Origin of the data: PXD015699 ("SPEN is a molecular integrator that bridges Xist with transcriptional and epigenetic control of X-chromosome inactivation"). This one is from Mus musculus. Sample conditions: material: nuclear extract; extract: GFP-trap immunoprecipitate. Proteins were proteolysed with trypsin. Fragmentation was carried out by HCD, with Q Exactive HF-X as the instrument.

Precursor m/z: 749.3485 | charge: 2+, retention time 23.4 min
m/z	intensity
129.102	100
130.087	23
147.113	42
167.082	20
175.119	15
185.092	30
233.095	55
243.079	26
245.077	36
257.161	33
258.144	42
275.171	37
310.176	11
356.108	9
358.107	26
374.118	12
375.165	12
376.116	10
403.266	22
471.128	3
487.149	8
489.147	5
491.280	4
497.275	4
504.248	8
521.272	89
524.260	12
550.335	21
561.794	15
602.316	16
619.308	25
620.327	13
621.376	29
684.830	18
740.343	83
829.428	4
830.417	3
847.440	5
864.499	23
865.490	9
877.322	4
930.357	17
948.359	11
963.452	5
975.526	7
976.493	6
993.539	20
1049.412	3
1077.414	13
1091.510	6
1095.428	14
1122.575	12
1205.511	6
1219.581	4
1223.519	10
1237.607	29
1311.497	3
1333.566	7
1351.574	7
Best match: EMDEEDKAFKQK, 0.99
Formula: C63H100N16O24S; Monoisotopic mass: 1496.6817 Da; Precursor error: +0.5 ppm; Share of listed intensity explained: 76%; Cleavages seen: 10 of 11; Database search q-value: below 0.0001; From protein: Translation machinery-associated protein 7 (Tma7, Q8K003); Species: Mus musculus; Order not shown by the fragments: D6-K7
Peak assignments: 129.102 -> y1-H2O, 740.343 -> precursor-H2O^2, 233.095 -> a2, 147.113 -> y1, 258.144 -> y2-NH3, 275.171 -> y2, 245.077 -> int DE, 257.161 -> y2-H2O, 1237.607 -> y10, 621.376 -> y5, 358.107 -> b3-H2O, 243.079 -> b2-H2O, 619.308 -> y10^2, 864.499 -> y7, 130.087 -> y1-NH3, 403.266 -> y3, 550.335 -> y4, 993.539 -> y8, 684.830 -> y11^2, 930.357 -> b8-H2O, 561.794 -> y9^2, 1095.428 -> b9, 1077.414 -> b9-H2O, 374.118 -> int DEE, 1122.575 -> y9, 948.359 -> b8, 376.116 -> b3, 1223.519 -> b10, 356.108 -> int DEE-H2O, 487.149 -> b4-H2O, 1351.574 -> b11, 1333.566 -> b11-H2O, 975.526 -> y8-H2O, 1205.511 -> b10-H2O, 976.493 -> y8-NH3, 489.147 -> int DEED, 1219.581 -> y10-H2O, 497.275 -> y8^2, 877.322 -> b7